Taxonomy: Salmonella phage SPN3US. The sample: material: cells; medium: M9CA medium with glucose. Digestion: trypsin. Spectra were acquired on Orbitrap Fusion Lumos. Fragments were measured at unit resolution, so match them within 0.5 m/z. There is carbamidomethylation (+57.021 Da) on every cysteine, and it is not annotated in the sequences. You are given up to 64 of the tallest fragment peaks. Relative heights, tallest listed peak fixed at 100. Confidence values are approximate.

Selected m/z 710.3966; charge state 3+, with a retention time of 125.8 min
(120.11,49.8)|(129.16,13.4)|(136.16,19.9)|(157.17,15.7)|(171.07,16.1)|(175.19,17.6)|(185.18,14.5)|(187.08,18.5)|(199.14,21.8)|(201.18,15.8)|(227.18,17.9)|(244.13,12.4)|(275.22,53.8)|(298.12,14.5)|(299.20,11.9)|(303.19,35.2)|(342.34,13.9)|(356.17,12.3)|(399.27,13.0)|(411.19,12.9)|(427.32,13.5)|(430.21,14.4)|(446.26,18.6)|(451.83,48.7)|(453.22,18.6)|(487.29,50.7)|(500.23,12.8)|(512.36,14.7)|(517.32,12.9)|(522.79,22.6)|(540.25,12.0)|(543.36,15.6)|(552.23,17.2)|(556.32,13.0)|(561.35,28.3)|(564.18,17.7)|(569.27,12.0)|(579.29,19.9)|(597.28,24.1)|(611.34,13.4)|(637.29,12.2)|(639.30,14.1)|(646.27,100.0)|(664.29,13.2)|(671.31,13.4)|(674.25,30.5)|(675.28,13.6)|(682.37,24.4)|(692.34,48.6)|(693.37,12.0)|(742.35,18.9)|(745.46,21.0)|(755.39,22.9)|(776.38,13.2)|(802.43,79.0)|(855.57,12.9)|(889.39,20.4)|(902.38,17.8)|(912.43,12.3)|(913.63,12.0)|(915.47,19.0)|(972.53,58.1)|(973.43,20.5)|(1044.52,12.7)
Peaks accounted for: 175.19: y(1), 446.26: y(4), 561.35: y(5), 674.25: y(6), 745.46: y(7), 802.43: y(8), 915.47: y(9), 972.53: y(10), 303.19: b(2), 556.32: b(5), 755.39: b(7), 902.38: b(8), 451.83: b(8)++, 1044.52: b(10), 522.79: b(10)++, 664.29: b(13)++, 275.22: a(2), 543.36: y(11)++ or y(5)-H2O, 579.29: b(11)++ or y(12)++, 120.11: imm. F, 136.16: imm. Y, 675.28: y(6) 13C
Putative peptide: (+26.02)-LYPVGAQFAALGLGAIDSLAR (confidence 70%)
Measured neutral mass: 2128.168 Da